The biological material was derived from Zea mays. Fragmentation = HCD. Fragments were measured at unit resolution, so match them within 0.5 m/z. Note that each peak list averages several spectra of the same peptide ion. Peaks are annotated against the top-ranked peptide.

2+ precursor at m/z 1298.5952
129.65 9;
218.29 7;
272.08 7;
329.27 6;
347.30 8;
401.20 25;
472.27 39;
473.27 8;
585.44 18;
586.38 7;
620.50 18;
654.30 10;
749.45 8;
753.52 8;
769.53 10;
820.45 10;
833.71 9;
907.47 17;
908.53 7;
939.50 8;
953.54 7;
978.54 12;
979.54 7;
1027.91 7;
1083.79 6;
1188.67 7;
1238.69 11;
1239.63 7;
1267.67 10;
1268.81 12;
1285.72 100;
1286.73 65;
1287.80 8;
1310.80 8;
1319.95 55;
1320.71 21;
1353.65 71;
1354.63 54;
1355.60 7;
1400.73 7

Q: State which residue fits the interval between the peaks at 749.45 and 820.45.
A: The match is alanine (A): gap 71.00, residue mass 71.04.

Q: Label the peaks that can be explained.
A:
y2	218.29
y3-H2O	329.27
y3	347.30
y6	620.50
y7	749.45
b14++	753.52
y8	820.45
y16++	833.71
y9	907.47
y9 isotope	908.53
y10	978.54
y10 isotope	979.54
y12	1188.67
y13-H2O	1267.67
y13	1285.72
y13 isotope	1286.73
y14	1400.73

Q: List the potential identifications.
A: ASAEALC(cam)VEHQDPPLASAEGTDEAK
Match probability: 0.98

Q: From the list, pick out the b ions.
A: b14.

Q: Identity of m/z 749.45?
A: The peak at m/z 749.45 is y7: the last 7 residues (EGTDEAK), charge 1+.